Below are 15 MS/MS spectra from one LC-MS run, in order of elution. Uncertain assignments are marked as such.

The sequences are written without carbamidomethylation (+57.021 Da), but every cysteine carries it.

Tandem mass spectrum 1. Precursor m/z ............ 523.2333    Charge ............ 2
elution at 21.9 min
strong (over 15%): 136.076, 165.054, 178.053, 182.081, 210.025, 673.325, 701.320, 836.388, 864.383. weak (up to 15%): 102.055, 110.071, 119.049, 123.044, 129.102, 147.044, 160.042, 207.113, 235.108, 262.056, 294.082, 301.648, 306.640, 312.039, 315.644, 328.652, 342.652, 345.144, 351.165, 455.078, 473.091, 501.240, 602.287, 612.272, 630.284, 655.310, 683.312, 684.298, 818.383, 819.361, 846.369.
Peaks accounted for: 102.055 = a1, 136.076 = imm. Y, 182.081 = y1, 207.113 = internal-AY-CO, 235.108 = internal-AY, 306.640 = b5-H2O++, 315.644 = b5++, 342.652 = b6-NH3++, 345.144 = y2, 351.165 = b6++, 501.240 = internal-RESQ, 602.287 = a5, 612.272 = b5-H2O, 630.284 = b5, 673.325 = a6, 683.312 = b6-H2O, 684.298 = b6-NH3, 701.320 = b6, 836.388 = a7, 846.369 = b7-H2O, 864.383 = b7
Putative IDs: {"ERESQAYY": "85%"}

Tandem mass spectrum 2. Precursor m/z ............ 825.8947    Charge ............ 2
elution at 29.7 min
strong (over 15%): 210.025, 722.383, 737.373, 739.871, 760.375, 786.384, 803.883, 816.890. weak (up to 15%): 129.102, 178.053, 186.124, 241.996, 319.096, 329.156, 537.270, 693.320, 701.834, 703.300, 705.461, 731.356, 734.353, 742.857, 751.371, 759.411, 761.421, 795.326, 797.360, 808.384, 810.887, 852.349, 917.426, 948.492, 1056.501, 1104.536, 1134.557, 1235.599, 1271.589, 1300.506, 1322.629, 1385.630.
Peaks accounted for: none made
Putative IDs: no confident match

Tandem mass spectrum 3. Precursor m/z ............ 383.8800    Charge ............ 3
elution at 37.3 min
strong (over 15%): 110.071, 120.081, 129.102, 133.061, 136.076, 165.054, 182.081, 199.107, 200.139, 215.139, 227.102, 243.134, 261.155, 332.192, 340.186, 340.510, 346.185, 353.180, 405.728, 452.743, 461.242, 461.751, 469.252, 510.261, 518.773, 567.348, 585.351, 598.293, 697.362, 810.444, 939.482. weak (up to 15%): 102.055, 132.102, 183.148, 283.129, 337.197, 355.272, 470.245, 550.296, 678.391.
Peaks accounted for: 102.055 = imm. E, 110.071 = imm. H, 132.102 = y1, 183.148 = a2, 337.197 = y6++, 340.186 = b3, 346.185 = y9+++, 405.728 = y7++, 461.242 = y8-H2O++, 470.245 = y8++, 510.261 = y9-NH3++, 518.773 = y9++, 810.444 = y7, 939.482 = y8
Putative IDs: {"IPEHNEKGIL": "90%"}
Looks chimeric with: LPELVEHAKN (3+, m/z 383.88): 133.061 = y1, 261.155 = y2, 332.192 = y3, 469.252 = y4, 598.293 = y5, 697.362 = y6

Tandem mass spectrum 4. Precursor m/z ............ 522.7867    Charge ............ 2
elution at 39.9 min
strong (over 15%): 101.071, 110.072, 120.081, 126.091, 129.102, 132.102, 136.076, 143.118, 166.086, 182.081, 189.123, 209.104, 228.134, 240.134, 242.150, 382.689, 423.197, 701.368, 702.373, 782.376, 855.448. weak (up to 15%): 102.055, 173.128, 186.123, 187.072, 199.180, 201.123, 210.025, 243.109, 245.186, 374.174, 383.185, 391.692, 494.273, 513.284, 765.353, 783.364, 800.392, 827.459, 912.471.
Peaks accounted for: 101.071 = imm. Q, 102.055 = a1, 132.102 = y1, 240.134 = b2-H2O, 245.186 = y2, 391.692 = b7-H2O++, 782.376 = b7-H2O, 783.364 = b7-NH3, 800.392 = b7
Putative IDs: {"EKNVNQSLL": "60%"}

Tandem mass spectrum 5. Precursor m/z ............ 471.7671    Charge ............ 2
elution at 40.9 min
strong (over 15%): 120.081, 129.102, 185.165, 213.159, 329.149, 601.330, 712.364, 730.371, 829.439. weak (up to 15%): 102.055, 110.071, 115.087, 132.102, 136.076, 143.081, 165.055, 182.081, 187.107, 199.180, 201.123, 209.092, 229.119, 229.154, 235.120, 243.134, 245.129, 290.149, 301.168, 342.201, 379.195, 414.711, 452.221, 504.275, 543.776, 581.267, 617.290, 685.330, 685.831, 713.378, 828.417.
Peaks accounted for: 102.055 = imm. E, 132.102 = y1, 185.165 = a2, 201.123 = internal-VE-CO, 213.159 = b2, 229.119 = internal-VE, 243.134 = y2-H2O, 301.168 = y5++, 342.201 = b3, 504.275 = y4, 601.330 = y5, 712.364 = y6-H2O, 730.371 = y6, 829.439 = y7
Putative IDs: {"IVEPSREL": "98%"}

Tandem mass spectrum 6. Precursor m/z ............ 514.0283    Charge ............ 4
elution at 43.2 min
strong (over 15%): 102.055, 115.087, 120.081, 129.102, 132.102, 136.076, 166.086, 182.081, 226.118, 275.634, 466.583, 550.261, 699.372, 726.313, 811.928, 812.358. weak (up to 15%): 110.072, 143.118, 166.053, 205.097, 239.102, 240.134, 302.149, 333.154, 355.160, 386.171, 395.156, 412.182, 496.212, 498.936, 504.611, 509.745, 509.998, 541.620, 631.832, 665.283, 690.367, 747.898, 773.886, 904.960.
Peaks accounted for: 102.055 = imm. E, 132.102 = y1, 226.118 = internal-GAP, 355.160 = internal-PQE, 412.182 = internal-PQEG, 466.583 = b13+++, 498.936 = b14+++, 541.620 = b15+++, 690.367 = b13-H2O++, 699.372 = b13++, 747.898 = b14++, 811.928 = b15++, 904.960 = b17++
Putative IDs: {"VKKDQLGKNEEGAPQEGIL": "90%"}

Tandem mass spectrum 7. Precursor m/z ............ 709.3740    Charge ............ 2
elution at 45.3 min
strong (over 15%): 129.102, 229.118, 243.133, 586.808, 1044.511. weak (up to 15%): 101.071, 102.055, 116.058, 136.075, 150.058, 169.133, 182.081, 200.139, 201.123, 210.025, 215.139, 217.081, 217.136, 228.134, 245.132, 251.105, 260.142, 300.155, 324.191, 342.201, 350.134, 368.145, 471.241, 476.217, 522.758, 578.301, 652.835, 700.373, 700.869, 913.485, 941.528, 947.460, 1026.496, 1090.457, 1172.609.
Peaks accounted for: none made
Putative IDs: no peptide assigned

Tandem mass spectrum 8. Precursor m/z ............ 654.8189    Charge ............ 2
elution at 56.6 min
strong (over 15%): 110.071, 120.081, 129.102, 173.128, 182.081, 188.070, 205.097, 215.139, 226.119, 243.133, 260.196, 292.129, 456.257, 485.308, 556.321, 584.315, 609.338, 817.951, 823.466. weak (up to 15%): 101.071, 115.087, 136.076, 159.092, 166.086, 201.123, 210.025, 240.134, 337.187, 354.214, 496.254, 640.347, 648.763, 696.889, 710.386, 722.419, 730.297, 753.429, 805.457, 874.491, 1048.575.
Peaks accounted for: none made
Putative IDs: unidentified
Several fragments fit a peptide of similar m/z: IGSTHILTPQKL (2+, m/z 654.39): 260.196 = y2, 485.308 = y4, 496.254 = b5, 609.338 = b6, 722.419 = b7, 823.466 = b8, 1048.575 = b10

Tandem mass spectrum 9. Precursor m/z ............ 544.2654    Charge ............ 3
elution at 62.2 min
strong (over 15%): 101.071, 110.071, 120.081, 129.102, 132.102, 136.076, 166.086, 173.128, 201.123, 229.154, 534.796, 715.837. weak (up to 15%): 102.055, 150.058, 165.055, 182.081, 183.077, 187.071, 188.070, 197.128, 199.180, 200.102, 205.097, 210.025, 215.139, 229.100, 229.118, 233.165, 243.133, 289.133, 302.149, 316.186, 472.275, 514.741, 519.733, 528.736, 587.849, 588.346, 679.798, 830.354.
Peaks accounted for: 101.071 = imm. Q, 110.071 = imm. H, 173.128 = a2, 201.123 = b2, 205.097 = y1, 715.837 = y12++, 830.354 = y7
Putative IDs: {"TVAQCKICASHIGW": "60%"}

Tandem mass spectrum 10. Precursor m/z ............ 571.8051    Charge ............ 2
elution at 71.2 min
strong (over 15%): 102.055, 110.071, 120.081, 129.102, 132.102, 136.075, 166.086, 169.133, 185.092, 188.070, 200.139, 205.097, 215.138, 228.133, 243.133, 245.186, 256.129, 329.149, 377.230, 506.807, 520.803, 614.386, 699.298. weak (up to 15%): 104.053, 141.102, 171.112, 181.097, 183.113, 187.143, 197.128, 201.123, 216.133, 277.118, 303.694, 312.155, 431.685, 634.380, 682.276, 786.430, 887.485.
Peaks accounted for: 132.102 = y1, 185.092 = b2, 228.133 = a3, 256.129 = b3, 614.386 = y6, 786.430 = y8, 887.485 = y9
Putative IDs: {"(ac)-AAATGDPGLSKL": "90%"}

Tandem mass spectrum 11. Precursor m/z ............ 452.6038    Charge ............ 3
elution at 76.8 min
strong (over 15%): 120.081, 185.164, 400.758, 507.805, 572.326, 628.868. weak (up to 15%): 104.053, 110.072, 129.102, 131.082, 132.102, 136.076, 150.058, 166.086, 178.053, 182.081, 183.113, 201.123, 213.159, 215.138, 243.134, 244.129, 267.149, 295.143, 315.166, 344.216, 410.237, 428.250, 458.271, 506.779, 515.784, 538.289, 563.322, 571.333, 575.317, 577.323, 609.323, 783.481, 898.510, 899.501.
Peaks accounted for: 132.102 = y1, 185.164 = a2, 213.159 = b2, 215.138 = internal-LE-CO, 243.134 = internal-LE, 400.758 = y7++, 458.271 = y8++, 507.805 = y9++, 538.289 = b5-H2O, 563.322 = b10++, 572.326 = y10++, 628.868 = y11++, 783.481 = y7-NH3, 898.510 = y8-NH3
Putative IDs: {"VLEVDGLRRSVL": "98%"}

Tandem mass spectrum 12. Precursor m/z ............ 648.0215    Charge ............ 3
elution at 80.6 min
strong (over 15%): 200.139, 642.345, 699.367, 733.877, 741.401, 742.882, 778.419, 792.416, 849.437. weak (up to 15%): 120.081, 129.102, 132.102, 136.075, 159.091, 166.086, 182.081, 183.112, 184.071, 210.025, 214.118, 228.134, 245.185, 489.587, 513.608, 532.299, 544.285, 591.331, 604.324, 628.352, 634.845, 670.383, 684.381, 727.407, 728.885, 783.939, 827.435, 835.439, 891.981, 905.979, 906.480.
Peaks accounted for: 132.102 = y1, 136.075 = imm. Y, 200.139 = internal-NI-CO, 214.118 = internal-VN, 228.134 = internal-NI, 245.185 = y2, 544.285 = b9++, 642.345 = b11++, 699.367 = b12++, 733.877 = b13-H2O++, 742.882 = b13++, 792.416 = b14++, 849.437 = b15++, 905.979 = b16++, 906.480 = b8-H2O
Putative IDs: {"TDIRGQPRYPVNSVNIL": "99%"}

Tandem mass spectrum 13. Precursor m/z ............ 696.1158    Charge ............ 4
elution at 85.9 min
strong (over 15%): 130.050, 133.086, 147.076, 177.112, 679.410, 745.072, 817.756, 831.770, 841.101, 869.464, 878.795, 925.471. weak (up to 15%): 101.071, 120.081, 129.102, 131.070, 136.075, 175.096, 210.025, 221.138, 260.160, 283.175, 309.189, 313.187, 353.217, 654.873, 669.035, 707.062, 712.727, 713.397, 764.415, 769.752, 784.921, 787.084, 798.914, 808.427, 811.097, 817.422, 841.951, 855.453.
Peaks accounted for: none made
Putative IDs: unidentified

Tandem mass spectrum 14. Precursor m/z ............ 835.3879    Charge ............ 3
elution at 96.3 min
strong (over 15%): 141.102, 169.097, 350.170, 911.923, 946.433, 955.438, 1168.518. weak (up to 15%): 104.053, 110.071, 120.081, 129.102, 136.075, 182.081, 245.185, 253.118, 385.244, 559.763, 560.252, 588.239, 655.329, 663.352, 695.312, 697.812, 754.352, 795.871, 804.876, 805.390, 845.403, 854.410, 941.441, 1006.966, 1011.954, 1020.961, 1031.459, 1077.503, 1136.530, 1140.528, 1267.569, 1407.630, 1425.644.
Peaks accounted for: none made
Putative IDs: none found

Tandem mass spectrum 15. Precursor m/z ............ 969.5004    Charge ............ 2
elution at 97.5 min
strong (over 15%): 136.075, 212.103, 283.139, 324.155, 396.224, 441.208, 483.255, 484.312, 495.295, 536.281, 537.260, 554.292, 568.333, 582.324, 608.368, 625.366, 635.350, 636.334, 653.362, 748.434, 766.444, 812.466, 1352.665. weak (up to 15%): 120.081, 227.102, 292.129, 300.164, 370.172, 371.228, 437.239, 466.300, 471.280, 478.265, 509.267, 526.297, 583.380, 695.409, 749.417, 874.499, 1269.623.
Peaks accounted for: 120.081 = imm. F, 471.280 = y4, 568.333 = y5, 1269.623 = b11, 1352.665 = b12-H2O
Putative IDs: {"VFDVIHEGCLVTPPELL": "60%"}

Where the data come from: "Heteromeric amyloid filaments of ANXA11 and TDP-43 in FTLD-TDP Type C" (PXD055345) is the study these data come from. Species: Homo sapiens. Experimental condition: material: prefrontal cortex, sarkosyl-insoluble filament extract; clinical group: FTLD-TDP type C; extract: sarkosyl-insoluble, chymotrypsin digest; fraction: 1. Proteins were cut into peptides with chymotrypsin. Spectra from Q Exactive Plus, fragmentation method HCD.